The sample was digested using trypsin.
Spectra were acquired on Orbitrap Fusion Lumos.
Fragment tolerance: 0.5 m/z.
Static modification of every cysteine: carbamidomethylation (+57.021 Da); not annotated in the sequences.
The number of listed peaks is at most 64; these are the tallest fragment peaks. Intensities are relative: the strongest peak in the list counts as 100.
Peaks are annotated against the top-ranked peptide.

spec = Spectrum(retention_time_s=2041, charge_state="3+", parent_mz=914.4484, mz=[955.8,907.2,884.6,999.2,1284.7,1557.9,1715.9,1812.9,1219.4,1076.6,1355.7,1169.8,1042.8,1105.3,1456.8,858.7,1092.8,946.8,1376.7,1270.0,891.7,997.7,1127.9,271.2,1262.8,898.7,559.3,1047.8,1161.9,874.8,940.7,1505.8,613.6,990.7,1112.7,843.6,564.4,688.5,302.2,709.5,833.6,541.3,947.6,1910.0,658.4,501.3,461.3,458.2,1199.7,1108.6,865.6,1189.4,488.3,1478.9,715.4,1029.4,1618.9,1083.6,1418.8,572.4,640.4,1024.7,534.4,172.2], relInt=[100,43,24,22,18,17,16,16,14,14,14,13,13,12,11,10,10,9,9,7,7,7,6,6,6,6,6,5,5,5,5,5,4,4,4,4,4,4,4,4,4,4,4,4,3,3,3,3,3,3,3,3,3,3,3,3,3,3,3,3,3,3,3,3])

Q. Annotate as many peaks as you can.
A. {"709.5": "y7", "865.6": "y8 +R", "1076.6": "y10 +PN", "1262.8": "y11 +W", "1376.7": "y12 +N", "1505.8": "y13 +E", "1618.9": "y14 +L", "1715.9": "y15 +P", "858.7": "y15²⁺", "1812.9": "y16 +P", "907.2": "y16²⁺", "1910.0": "y17 +P", "955.8": "y17²⁺", "999.2": "y18²⁺ +S", "1042.8": "y19²⁺ +S", "1127.9": "y21²⁺ +AV", "302.2": "b3 +TAE", "488.3": "b4 +W", "559.3": "b5 +A", "658.4": "b6 +V", "833.6": "b15²⁺", "1270.0": "b23²⁺", "946.8": "y17-H2O²⁺", "541.3": "b5-H2O", "640.4": "b6-H2O"}

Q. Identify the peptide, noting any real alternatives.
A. TAEWAVSSPPPLENWPNRPSYASGK
ID confidence: confident

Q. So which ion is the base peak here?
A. Ion: y17²⁺. m/z: 955.8. Corresponds to the last 17 residues (PPPLENWPNRPSYASGK), charge 2+.

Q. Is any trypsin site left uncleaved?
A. Zero missed sites.

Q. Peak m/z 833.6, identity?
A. It is b15²⁺ at m/z 833.6: the first 15 residues (TAEWAVSSPPPLENW), charge 2+.

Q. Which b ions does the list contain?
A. b3, b4, b5, b6, b15 and b23.